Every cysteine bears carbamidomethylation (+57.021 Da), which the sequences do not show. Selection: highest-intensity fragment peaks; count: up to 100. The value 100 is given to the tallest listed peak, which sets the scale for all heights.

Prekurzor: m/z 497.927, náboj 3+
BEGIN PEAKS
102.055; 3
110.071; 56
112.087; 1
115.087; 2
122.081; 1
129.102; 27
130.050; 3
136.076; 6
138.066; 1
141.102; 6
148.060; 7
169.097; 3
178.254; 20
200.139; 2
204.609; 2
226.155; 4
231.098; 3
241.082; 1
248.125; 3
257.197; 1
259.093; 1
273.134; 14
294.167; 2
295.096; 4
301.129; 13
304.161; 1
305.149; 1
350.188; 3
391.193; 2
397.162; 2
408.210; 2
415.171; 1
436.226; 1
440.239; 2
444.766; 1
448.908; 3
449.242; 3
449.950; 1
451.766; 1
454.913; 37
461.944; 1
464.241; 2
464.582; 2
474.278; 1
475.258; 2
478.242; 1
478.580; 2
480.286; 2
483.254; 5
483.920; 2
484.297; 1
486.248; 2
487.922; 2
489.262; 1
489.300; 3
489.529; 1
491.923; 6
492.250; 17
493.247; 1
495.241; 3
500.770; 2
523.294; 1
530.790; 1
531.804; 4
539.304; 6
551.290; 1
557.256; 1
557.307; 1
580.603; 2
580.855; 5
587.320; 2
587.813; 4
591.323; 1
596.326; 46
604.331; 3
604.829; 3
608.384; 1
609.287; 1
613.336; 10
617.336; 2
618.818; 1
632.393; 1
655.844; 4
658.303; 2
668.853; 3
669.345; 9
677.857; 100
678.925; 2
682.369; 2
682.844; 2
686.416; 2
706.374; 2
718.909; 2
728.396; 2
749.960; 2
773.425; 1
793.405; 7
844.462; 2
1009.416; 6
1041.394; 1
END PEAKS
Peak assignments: 102.055 = immonium E, 110.071 = immonium H, 112.087 = immonium R-17, 130.050 = y1-18, 136.076 = immonium Y, 148.060 = y1, 273.134 = a2, 301.129 = b2, 304.161 = y2, 350.188 = b5^2, 391.193 = y3, 397.162 = b3-18, 415.171 = b3, 475.258 = y8^2, 491.923 = prec-18^3, 500.770 = b8^2, 530.790 = y9-17^2, 539.304 = y9^2, 551.290 = b9^2, 587.320 = y5-18, 587.813 = y10-17^2, 596.326 = y10^2, 668.853 = y11-18^2, 669.345 = y11-17^2, 677.857 = y11^2, 706.374 = y6, 793.405 = y7
Peptide: HYNKRSTITSRE
Confidence: very strong
PTMs: none | Calculated mass: 1490.7590 Da | Share of listed intensity explained: 54% | Cleavage: one end was not made by the enzyme

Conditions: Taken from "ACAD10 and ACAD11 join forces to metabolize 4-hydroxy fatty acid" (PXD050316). The sample derives from Homo sapiens. Sample details: material: cell lysate affinity pull-down; extract: anti-HA pull-down. The peptides come from proteins digested with Glu-C. Instrument = Orbitrap Fusion Lumos; fragmentation = HCD.